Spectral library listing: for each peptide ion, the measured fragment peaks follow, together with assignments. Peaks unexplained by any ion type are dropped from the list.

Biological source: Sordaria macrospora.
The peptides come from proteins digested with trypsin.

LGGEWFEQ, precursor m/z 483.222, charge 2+
[84.045,24] Imm-E-H2O
[101.071,8] Imm-Q
[102.055,22] Imm-E
[115.050,2] internal GG
[120.081,23] Imm-F
[129.065,2] y1-H2O
[130.050,69] y1-NH3
[147.076,100] y1
[159.091,15] Imm-W
[171.112,7] b2
[187.071,7] internal GE
[228.134,6] b3
[244.091,9] internal GGE
[258.108,35] y2-H2O
[276.118,6] y2
[298.118,1] internal EW-H2O
[306.160,9] internal WF-CO
[316.129,9] internal EW
[329.181,6] a4
[334.154,7] internal WF
[357.175,11] b4
[373.148,5] internal GEW
[405.175,2] y3-H2O
[423.188,5] y3
[430.171,7] internal GGEW
[463.196,3] internal EWF
[515.259,5] a5
[525.241,2] b5-H2O
[543.260,7] b5
[662.328,2] a6
[672.315,1] b6-H2O
[690.320,6] b6
Match confidence: 0.99